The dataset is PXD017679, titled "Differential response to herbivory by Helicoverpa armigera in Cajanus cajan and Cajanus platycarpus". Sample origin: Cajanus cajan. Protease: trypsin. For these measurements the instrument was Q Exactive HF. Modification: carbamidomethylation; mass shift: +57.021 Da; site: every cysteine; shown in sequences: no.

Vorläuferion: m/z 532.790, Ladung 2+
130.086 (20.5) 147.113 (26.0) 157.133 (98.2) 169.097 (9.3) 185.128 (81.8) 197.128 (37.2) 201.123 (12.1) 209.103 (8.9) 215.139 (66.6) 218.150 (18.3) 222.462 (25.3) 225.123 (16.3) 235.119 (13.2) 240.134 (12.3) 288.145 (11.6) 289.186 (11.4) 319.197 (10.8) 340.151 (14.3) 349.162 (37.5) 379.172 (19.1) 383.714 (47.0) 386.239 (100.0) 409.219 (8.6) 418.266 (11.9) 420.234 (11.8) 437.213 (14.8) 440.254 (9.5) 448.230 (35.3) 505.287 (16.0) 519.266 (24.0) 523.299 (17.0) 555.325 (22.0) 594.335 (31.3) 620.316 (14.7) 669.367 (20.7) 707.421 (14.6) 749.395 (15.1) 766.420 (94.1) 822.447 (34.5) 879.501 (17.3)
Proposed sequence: ELDLAHPAAK
ID confidence: 0.99
Formula: C47H77N13O15
Intensity explained: 37%
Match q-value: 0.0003
Organism: Cajanus cajan
Observed mass: 1063.565 Da
Fragment assignments:
130.086 (20.5)[y1-NH3] 147.113 (26.0)[y1] 157.133 (98.2)[unknown] 169.097 (9.3)[unknown] 185.128 (81.8)[unknown] 197.128 (37.2)[unknown] 201.123 (12.1)[y2-NH3] 209.103 (8.9)[unknown] 215.139 (66.6)[a2] 218.150 (18.3)[y2] 222.462 (25.3)[unknown] 225.123 (16.3)[b2-H2O] 235.119 (13.2)[unknown] 240.134 (12.3)[internal PAA] 288.145 (11.6)[unknown] 289.186 (11.4)[y3] 319.197 (10.8)[unknown] 340.151 (14.3)[b3-H2O] 349.162 (37.5)[unknown] 379.172 (19.1)[unknown] 383.714 (47.0)[unknown] 386.239 (100.0)[y4] 409.219 (8.6)[unknown] 418.266 (11.9)[unknown] 420.234 (11.8)[unknown] 437.213 (14.8)[internal DLAH] 440.254 (9.5)[unknown] 448.230 (35.3)[unknown] 505.287 (16.0)[unknown] 519.266 (24.0)[unknown] 523.299 (17.0)[y5] 555.325 (22.0)[unknown] 594.335 (31.3)[y6] 620.316 (14.7)[unknown] 669.367 (20.7)[unknown] 707.421 (14.6)[y7] 749.395 (15.1)[unknown] 766.420 (94.1)[unknown] 822.447 (34.5)[y8] 879.501 (17.3)[unknown]